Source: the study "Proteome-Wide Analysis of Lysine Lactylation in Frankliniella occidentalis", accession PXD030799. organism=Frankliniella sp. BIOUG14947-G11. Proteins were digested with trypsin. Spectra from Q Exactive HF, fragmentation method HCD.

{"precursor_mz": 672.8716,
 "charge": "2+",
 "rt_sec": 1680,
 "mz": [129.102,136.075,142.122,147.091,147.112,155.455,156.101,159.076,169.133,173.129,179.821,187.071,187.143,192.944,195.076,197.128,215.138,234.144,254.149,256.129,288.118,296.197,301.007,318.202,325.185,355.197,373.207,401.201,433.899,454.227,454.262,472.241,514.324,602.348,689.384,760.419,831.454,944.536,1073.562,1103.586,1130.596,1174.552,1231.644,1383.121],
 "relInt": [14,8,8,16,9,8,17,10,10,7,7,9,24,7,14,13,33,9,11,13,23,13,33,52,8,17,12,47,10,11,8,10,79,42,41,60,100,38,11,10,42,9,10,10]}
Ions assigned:
- y1-18, 129.102
- y1, 147.112
- int. TG, 159.076
- int. GE, 187.071
- a2, 187.143
- b2-18, 197.128
- b2, 215.138
- y2, 234.144
- b3-18, 254.149
- int. ASP, 256.129
- int. TGE, 288.118
- a4, 373.207
- b4, 401.201
- y5, 602.348
- y6, 689.384
- y7, 760.419
- y8, 831.454
- y9, 944.536
- y11, 1130.596
- y12, 1231.644
Proposed peptide: ITGEIAASPAK[+72.0211]SK
Est. probability: 0.90
PTMs: lactylation on K11 | Cleavages seen: 9 of 12 | Protein: Succinate-semialdehyde dehydrogenase, mitochondrial (LOC113208292, A0A6J1SJ92) | Stretches of unproven order: G3-E4, P9-K11